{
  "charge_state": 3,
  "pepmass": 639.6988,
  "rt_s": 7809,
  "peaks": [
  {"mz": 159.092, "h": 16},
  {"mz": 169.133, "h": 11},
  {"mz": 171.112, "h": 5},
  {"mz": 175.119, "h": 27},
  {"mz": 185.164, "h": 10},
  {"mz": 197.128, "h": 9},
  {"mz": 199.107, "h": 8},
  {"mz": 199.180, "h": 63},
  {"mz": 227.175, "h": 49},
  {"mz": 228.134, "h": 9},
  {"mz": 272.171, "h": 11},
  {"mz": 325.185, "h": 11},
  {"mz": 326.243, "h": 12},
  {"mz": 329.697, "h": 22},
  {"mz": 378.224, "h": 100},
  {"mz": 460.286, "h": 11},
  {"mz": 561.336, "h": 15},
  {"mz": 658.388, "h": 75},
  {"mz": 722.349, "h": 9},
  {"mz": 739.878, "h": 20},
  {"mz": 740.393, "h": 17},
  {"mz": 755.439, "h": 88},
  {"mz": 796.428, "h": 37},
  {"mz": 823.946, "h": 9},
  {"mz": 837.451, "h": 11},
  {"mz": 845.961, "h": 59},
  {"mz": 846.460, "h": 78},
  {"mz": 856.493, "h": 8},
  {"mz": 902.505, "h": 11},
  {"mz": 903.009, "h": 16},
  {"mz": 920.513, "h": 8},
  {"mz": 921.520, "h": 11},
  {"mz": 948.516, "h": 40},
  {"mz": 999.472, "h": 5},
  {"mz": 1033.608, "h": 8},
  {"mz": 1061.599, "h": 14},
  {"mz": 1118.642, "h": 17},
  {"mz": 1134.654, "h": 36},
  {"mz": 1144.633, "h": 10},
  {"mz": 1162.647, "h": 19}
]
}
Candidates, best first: {"LLVLNFPELTPPTTIAR with a sodium ion in place of a proton (+21.982 Da) (unlocalised)": "90%"}
From protein: Glutathione synthetase (gshB, Q5LWE1)
Location: 124-140
Taxon: Ruegeria pomeroyi
Neutral mass: 1916.075 Da
Peak annotations:
171.11  int TP-CO
175.12  y1
199.11  int TP
199.18  a2
227.18  b2
228.13  int LN
326.24  b3
329.70  y6^2
378.22  y7^2
460.29  y4
561.34  y5
658.39  y6
739.88  y13^2
755.44  y7
796.43  y14^2
837.45  y15-NH3^2
845.96  y15^2
846.46  y15^2 isotope
856.49  y8
902.51  y16^2
903.01  y16^2 isotope
948.52  b8
1033.61  a9
1061.60  b9
1134.65  a10
1144.63  b10-H2O
1162.65  b10

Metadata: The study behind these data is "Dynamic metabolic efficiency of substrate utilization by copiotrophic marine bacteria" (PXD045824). Species in the dataset: Alteromonas macleodii and Ruegeria pomeroyi DSS-3. Conditions of this sample: strain: DSS-3; material: cells; medium: acetate. For digestion, trypsin was used. Data acquired on Orbitrap Fusion.